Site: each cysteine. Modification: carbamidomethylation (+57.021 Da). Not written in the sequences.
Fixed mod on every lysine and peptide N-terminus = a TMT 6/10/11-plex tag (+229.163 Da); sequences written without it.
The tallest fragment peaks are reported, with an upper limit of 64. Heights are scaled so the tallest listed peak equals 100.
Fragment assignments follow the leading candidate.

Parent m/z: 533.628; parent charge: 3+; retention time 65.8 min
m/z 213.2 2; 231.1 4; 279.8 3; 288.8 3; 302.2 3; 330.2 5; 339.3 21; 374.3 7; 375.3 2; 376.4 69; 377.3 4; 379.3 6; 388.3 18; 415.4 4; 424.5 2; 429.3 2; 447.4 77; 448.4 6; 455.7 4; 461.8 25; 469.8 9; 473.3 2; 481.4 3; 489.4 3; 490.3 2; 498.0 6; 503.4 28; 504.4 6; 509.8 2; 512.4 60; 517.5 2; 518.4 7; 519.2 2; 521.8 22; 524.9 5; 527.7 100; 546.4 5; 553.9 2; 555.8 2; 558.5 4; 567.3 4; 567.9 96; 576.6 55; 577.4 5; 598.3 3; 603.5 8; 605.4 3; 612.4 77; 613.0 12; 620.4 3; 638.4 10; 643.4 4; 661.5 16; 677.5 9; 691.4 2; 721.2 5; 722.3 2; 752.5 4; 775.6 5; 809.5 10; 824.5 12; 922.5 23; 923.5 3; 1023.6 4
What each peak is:
y1 376.4
y2 447.4
y3++ 288.8
y4 677.5
y4++ 339.3
y6++ 424.5
b4 752.5
b5 809.5
b6 922.5
b6++ 461.8
b7 1023.6
b7++ 512.4
b9++ 612.4
b3-H2O 605.4
b7-H2O++ 503.4
b8-H2O++ 567.9
y3 or b8++ 576.6
prec-H2O+++ 527.7
y1 isotope 377.3
y2 isotope 448.4
b6 isotope 923.5
Rank 1: EYTEGLTEAK (confidence 99%)
Intensity explained: 74%
Bonds covered: 6 of 9
Protein's organism: Homo sapiens

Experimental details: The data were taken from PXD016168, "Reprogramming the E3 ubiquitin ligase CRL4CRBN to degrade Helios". The origin of the sample is Homo sapiens. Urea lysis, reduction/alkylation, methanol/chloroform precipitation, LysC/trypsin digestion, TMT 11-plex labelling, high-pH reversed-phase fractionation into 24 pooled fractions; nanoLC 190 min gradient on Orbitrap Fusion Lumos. Sample details: run type: fraction series; strain: Jurkat; material: cells; health: T-cell acute lymphoblastic leukemia cell line; time: 4 hours; tmt channels: vehicle (DMSO) x3, ALV1 1 µM, ALV2 1 µM; fraction: 20. The peptides result from digestion with trypsin. The mass spectrometer used was Orbitrap Fusion Lumos, with CID as the fragmentation method. The fragment scans are low resolution (about ±0.5 m/z).